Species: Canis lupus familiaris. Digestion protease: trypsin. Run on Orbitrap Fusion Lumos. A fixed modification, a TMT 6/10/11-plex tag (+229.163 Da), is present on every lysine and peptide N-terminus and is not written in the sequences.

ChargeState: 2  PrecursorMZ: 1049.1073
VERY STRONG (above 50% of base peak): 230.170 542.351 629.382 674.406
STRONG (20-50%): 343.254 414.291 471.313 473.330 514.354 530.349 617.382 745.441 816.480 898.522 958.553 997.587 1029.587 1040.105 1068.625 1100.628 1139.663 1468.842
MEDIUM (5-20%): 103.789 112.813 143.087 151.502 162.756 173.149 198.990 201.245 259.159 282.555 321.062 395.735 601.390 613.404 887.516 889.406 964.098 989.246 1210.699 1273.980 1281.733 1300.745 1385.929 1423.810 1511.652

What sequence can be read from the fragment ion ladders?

The precursor at m/z 1049.1073, charge 2+, has a neutral mass of 2096.200 Da.

y-ion series, C-terminus onward, starting at 19.018 (water plus a proton):
y2 473.330: +454.312 = a gap (could be K(+229.16) + P, in either order)
y3 530.349: +57.019 = G
y4 617.382: +87.033 = S
y5 674.406: +57.024 = G
y6 745.441: +71.035 = A
y7 816.480: +71.039 = A
y8 887.516: +71.036 = A
y9 958.553: +71.037 = A
y10 1029.587: +71.034 = A
y11 1100.628: +71.041 = A
y13 1300.745: +200.117 = a gap (could be L/I + S, or T + V, in either order)
y15 1468.842: +168.097 = a gap (could be A + P, in either order)
End of the y ladder to MH+: 628.37 = unidentified residues

b ions, from the N-terminus, starting at a proton (1.007):
b1 343.254: +342.247 = L/I with the terminal +229.16
b2 414.291: +71.037 = A
b3 471.313: +57.022 = G
b4 542.351: +71.038 = A
b5 629.382: +87.031 = S
b? 898.522: +269.140 = unidentified residues
b? 997.587: +99.065 = V
b? 1068.625: +71.038 = A
b? 1139.663: +71.038 = A
b? 1210.699: +71.036 = A
b? 1281.733: +71.034 = A
b? 1423.810: +142.077 = a mass that would fit A + A

Between the cleavages of b 898.522 and y 1300.745, by the precursor mass: 101.05 = T

Together the steps give LAGAS[168.097]TVAAAAAAGSG[454.312], with each open stretch written as its mass. Mass does not tell L from I, so L stands for either.

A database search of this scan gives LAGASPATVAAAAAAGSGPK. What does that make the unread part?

168.097 Da is PA, whose residues add up to 168.090.
454.312 Da is PK[TMT6plex], whose residues add up to 454.311.
The peptide's calculated mass is 2096.200 Da.

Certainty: 99%
Explained peaks: {"473.330": "y2", "530.349": "y3", "617.382": "y4", "674.406": "y5", "745.441": "y6", "816.480": "y7", "887.516": "y8", "958.553": "y9", "1029.587": "y10", "1100.628": "y11", "1300.745": "y13", "1468.842": "y15", "343.254": "b1", "414.291": "b2", "471.313": "b3", "542.351": "b4", "629.382": "b5", "898.522": "b8", "997.587": "b9", "1068.625": "b10", "1139.663": "b11", "1210.699": "b12", "1281.733": "b13", "1423.810": "b15", "514.354": "a4", "601.390": "a5", "1040.105": "precursor-H2O++", "230.170": "whole tag"}